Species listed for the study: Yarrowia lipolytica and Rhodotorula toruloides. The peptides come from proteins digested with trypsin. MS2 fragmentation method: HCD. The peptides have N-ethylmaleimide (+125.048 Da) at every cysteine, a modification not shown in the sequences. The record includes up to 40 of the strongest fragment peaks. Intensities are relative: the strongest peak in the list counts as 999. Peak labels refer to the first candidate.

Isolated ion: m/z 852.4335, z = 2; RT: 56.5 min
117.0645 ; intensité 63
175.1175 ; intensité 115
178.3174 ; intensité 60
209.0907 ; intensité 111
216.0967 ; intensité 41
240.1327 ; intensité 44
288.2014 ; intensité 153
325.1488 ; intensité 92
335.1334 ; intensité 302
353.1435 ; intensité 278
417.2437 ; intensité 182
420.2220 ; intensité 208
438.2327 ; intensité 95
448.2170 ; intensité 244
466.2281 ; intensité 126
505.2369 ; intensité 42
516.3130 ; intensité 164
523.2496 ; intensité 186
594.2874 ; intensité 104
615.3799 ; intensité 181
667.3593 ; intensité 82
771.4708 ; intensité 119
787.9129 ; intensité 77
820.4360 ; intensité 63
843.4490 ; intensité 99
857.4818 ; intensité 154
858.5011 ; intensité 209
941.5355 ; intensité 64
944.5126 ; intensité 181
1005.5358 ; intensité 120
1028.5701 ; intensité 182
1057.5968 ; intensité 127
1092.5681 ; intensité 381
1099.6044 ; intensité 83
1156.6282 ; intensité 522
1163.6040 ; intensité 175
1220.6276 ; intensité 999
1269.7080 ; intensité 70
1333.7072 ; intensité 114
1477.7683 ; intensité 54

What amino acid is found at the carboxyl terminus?
R = arginine.

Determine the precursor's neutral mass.
The m/z less the proton mass (1.00728), all multiplied by 2, is 1702.852 Da.

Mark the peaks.
175.1175: y1, 288.2014: y2, 417.2437: y3, 516.3130: y4, 615.3799: y5, 771.4708: y7, 858.5011: y8, 1005.5358: y9, 1092.5681: y10, 1163.6040: y11, 1220.6276: y12, 1333.7072: y13, 667.3593: y13^2+, 1477.7683: y15, 787.9129: y16^2+, 941.5355: y9-CH4SO, 1028.5701: y10-CH4SO, 1099.6044: y11-CH4SO, 1156.6282: y12-CH4SO, 1269.7080: y13-CH4SO, 209.0907: b2-H2O, 353.1435: b4-H2O, 466.2281: b5-H2O, 523.2496: b6-H2O, 594.2874: b7-H2O, 820.4360: p-CH4SO^2+, 216.0967: internal-GAS

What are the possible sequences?
EPGSIGASM[Oxidation]SGVVVEIR
Est. probability: 99%
Lower-ranked matches: none in contention

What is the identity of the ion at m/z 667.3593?
m/z 667.3593 is y13^2+: the last 13 residues (IGASMSGVVVEIR), charge 2+.

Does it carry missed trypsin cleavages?
None were missed.